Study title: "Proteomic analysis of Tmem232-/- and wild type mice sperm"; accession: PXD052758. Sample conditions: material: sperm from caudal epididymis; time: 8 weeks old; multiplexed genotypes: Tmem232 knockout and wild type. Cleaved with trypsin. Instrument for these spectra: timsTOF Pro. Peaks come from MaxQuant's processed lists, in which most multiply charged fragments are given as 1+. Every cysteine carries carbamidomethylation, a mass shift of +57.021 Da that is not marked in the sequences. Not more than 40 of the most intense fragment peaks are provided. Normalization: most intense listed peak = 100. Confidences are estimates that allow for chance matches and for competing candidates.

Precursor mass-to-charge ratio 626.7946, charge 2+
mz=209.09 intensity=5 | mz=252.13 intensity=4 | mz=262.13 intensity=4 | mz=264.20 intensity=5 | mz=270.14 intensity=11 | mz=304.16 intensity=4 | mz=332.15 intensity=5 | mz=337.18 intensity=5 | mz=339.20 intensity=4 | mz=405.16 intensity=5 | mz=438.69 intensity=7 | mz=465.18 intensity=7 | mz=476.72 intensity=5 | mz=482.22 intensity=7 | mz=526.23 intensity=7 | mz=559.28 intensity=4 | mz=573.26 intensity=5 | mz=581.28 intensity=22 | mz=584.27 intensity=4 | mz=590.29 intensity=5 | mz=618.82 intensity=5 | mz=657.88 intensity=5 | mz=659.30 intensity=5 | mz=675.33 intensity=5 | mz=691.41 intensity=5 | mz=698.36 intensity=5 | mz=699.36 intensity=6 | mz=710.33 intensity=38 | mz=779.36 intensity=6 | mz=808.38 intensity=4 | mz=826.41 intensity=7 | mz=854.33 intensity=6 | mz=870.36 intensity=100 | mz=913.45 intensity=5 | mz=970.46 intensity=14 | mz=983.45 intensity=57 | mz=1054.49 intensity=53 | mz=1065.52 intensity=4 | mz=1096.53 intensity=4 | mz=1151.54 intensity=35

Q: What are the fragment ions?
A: y3 = 482.22, y4 = 581.28, y5 = 710.33, y6 = 870.36, y7 = 983.45, y8 = 1054.49, y9 = 1151.54, y3-NH3 = 465.18, b3-H2O = 252.13

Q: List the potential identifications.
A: {"TPALCEVFCR": 0.99}

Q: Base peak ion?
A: The ion at m/z 870.36 is y6, corresponding to the last 6 residues (CEVFCR), charge 1+.

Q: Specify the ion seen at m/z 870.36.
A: The peak at m/z 870.36 comes from y6, that is, the last 6 residues (CEVFCR), charge 1+.

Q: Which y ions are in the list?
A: y3, y4, y5, y6, y7, y8 and y9.

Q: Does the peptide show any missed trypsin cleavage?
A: It has none.